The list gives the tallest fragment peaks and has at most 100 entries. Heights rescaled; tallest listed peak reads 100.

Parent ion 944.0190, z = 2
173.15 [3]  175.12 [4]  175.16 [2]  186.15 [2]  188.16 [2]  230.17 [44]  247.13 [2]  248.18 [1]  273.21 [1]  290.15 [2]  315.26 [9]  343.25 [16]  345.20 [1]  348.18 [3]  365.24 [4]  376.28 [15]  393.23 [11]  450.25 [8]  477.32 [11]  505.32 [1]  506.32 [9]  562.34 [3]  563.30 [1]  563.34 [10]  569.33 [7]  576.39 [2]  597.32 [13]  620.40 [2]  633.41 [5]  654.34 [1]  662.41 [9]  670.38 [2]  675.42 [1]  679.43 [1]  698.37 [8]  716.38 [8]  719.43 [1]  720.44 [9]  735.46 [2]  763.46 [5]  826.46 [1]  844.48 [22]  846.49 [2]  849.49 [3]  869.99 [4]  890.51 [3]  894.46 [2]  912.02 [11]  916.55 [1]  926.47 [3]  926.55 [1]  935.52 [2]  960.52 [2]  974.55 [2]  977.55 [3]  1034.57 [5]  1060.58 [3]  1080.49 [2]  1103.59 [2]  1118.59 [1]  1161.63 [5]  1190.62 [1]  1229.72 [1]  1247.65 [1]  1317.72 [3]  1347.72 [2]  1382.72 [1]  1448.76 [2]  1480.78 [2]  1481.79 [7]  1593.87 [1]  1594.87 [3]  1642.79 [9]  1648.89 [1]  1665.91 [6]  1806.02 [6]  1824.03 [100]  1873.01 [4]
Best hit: (+229.16)-LYGVTM(+15.99)QESGVTK(+229.16) - very strong, 99%
Modified residues: a TMT 6/10/11-plex tag on the N-terminus, oxidation on M6 and a TMT 6/10/11-plex tag on K13
Calculated mass: 1886.0225 Da
Error: +0.5 ppm
Cleavages seen: 12 of 12
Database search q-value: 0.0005
Neutral mass: 1886.023 Da
Residues whose order the peaks leave open: none
What each peak is: y1 (376.28); y2 (477.32); y3 (576.39); y4 (633.41); y5 (720.44); y6 (849.49); y7 (977.55); b1 (343.25); b2 (506.32); b3 (563.34); b4 (662.41); b5 (763.46); y7-NH3 (960.52); y8-CH4SO (1060.58); y9-CH4SO (1161.63); y10-NH3++ (654.34); y11-CH4SO (1317.72); y12-CH4SO (1480.78); b6-CH4SO (846.49); b7-CH4SO (974.55); b8-CH4SO (1103.59); b9-CH4SO (1190.62); b10-CH4SO (1247.65); a1 (315.26); a5 (735.46); precursor-CH4SO++ (912.02); intact tag (230.17)

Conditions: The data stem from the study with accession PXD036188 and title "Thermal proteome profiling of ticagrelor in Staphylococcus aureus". Derived from Staphylococcus aureus. Experimental condition: tmt mix: ticagrelor doses and temperatures (2D thermal proteome profiling). Digestion: trypsin. Data acquired on Q Exactive.